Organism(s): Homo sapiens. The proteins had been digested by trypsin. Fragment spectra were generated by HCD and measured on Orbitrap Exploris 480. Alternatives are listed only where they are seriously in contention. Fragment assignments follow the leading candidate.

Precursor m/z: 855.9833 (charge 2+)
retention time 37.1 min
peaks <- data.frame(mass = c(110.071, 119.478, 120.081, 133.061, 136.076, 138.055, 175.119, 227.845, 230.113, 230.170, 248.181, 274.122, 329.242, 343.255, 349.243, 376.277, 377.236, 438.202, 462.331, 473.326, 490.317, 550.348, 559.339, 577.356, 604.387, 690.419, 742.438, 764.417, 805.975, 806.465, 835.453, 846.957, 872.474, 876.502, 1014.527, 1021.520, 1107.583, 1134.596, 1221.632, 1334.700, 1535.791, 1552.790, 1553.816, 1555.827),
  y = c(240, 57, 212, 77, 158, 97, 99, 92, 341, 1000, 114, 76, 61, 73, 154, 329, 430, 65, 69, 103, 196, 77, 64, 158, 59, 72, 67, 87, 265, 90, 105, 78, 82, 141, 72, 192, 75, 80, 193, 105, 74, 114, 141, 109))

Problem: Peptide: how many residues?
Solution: Residues: 10.

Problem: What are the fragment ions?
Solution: 120.08 imm(F); 230.17 tag ion; 349.24 a1; 376.28 y1; 377.24 b1; 462.33 a2; 490.32 b2; 559.34 b3-H2O; 577.36 b3; 604.39 y2; 764.42 y3; 835.45 y4; 846.96 precursor-H2O^2+; 876.50 b6; 1021.52 y6; 1107.58 b8; 1134.60 y7; 1221.63 y8; 1334.70 y9

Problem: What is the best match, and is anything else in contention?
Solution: [TMT6plex]-FISLGEAC[Carbamidomethyl]K[Succinyl]K[TMT6plex] (fairly high, 90%)

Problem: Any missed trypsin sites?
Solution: No site was missed.